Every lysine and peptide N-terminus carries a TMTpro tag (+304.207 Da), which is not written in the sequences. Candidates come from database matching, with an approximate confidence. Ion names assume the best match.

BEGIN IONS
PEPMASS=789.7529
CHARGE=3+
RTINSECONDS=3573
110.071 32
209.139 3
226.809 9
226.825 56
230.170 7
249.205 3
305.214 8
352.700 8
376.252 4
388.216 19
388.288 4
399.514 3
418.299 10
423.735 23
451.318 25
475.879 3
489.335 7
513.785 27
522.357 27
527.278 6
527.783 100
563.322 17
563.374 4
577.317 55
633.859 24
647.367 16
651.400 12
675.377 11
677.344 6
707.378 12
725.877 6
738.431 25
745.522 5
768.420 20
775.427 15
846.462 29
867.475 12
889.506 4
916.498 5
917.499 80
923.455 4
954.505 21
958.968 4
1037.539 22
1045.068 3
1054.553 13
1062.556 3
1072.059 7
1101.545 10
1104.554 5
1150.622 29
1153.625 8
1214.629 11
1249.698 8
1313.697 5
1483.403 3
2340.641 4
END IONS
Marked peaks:
mz,ion
451.318,y1 +K
522.357,y2 +A
651.400,y3 +E
738.431,y4 +S
867.475,y5 +E
954.505,y6 +S
1101.545,y7 +M(+15.99)
1214.629,y8 +L
1313.697,y9 +V
725.877,y10^2 +H
418.299,b1 +I
647.367,b3 +ND
775.427,b5 +GA
846.462,b6 +A
917.499,b7 +A
1054.553,b8 +H
527.783,b8^2
1153.625,b9 +V
577.317,b9^2
633.859,b10^2 +L
707.378,b11^2 +M(+15.99)
923.455,b15^2
958.968,b16^2 +A
1150.622,y8-64
1037.539,b8-17
1249.698,b10-17
889.506,a7
768.420,prec-64^3
110.071,Imm-H
305.214,intact tag
Peptide: INDGAAAHVLM(+15.99)SESEAK (secure)
Modifications: oxidation on M11
Elemental formula: C88[13C]14H169N23[15N]4O34S
Calculated monoisotopic mass: 2366.2397 Da
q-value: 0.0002
Source protein: Probable acetyl-CoA acetyltransferase (Bd2095, Q6MLB9)
Location: 248-264
Neutral mass: 2366.237 Da
Order not fixed by the main ion series: N2-D3, G4-A5

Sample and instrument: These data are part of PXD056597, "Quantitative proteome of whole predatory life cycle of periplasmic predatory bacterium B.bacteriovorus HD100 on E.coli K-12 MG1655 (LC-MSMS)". The sample material stems from Bdellovibrio bacteriovorus HD100. Sample conditions: strain: HD100 and K-12 MG1655; material: cell pellet; genotype: wild type; medium: Ca/HEPES buffer. The digest was prepared with trypsin. Note that the instrument was Orbitrap Fusion Lumos.